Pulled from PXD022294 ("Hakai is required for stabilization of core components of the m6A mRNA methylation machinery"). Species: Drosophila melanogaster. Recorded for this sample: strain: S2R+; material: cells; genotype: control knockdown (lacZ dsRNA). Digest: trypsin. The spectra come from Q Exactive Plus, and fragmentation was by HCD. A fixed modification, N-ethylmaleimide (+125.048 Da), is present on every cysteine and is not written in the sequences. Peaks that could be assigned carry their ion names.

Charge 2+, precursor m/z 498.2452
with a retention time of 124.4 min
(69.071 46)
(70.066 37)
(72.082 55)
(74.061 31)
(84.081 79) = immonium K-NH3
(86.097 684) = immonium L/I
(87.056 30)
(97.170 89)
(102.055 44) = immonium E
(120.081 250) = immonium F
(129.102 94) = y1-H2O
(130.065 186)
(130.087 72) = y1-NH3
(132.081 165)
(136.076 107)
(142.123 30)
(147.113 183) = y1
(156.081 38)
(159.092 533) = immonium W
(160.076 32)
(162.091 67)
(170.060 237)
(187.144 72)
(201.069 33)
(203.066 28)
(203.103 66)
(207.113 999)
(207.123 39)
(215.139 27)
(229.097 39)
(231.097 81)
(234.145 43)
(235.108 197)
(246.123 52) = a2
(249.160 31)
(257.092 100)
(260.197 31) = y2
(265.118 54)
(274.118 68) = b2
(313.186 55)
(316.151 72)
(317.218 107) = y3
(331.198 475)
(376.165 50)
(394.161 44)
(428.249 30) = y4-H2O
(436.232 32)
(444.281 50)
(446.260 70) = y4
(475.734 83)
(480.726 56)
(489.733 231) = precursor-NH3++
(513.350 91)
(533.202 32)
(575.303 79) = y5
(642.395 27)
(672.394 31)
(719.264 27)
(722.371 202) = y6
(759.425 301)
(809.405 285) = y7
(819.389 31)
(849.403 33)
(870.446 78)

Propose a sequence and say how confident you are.
1. WSFEEGIK | 99%
Probably co-isolated: SFSDLLPSK (2+), giving y2 234.145, b2 235.108, y3 331.198, y4 444.281, y6 672.394, y7 759.425